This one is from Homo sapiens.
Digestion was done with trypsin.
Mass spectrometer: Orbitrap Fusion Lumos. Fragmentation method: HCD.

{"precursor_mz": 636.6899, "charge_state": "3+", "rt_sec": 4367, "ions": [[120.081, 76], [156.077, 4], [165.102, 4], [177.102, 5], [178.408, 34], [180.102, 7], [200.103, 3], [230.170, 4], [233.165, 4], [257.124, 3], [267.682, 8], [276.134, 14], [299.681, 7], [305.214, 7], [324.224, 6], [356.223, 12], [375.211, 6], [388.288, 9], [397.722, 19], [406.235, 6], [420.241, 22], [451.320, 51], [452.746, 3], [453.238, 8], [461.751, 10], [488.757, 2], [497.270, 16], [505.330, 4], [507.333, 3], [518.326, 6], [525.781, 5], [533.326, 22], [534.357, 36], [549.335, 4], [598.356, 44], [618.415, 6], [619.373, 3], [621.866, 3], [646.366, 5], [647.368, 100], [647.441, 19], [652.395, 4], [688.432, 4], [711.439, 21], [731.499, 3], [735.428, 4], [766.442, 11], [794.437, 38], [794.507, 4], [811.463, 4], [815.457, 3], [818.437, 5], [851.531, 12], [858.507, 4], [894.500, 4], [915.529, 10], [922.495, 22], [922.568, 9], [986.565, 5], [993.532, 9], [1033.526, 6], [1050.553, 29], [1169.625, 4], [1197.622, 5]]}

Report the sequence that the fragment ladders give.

Precursor m/z 636.6899 at 3+ works out to 1907.048 Da neutral mass.

Starting from water plus a proton (19.018), the y series reads from the C-terminus:
y1 451.320: +432.302 = K(+304.21)
y2 598.356: +147.036 = M(+15.99)
y3 711.439: +113.083 = L/I
y4 858.507: +147.068 = F
y5 915.529: +57.022 = G
y6 986.565: +71.036 = A
Spacing between the final y ion and MH+: 921.49 = a gap that this step does not resolve

b series read N-terminus first; origin at a proton (1.007):
b1 420.241: +419.234 = D with the terminal +304.21
b2 533.326: +113.085 = L/I
b3 647.368: +114.042 = N
b4 794.437: +147.069 = F
b5 922.495: +128.058 = Q
b6 993.532: +71.037 = A
b7 1050.553: +57.021 = G
b8 1197.622: +147.069 = F
Delta (MH+ - H2O - last b): 692.42 = a gap that this step does not resolve

So the match is (tmtpro)-DLNFQAGFLM(ox)K(tmtpro), and its mass works out to 1907.047 Da. The mass differences alone cannot distinguish L from I.

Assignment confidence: 0.99
Annotation: {"imm(F)": 120.08, "internal-QA": 200.10, "internal-QAG": 257.12, "y2-CH4SO^2": 267.68, "internal-FQ": 276.13, "y2^2": 299.68, "intact tag": 305.21, "y3-CH4SO^2": 324.22, "y3^2": 356.22, "b1": 420.24, "y1": 451.32, "a2": 505.33, "b2": 533.33, "y2-CH4SO": 534.36, "y2": 598.36, "a3": 619.37, "b3": 647.37, "y3-CH4SO": 647.44, "y3": 711.44, "a4": 766.44, "b4": 794.44, "y4-CH4SO": 794.51, "y5-CH4SO": 851.53, "y4": 858.51, "a5": 894.50, "y5": 915.53, "b5": 922.50, "y6-CH4SO": 922.57, "y6": 986.57, "b6": 993.53, "b7-NH3": 1033.53, "b7": 1050.55, "a8": 1169.63, "b8": 1197.62}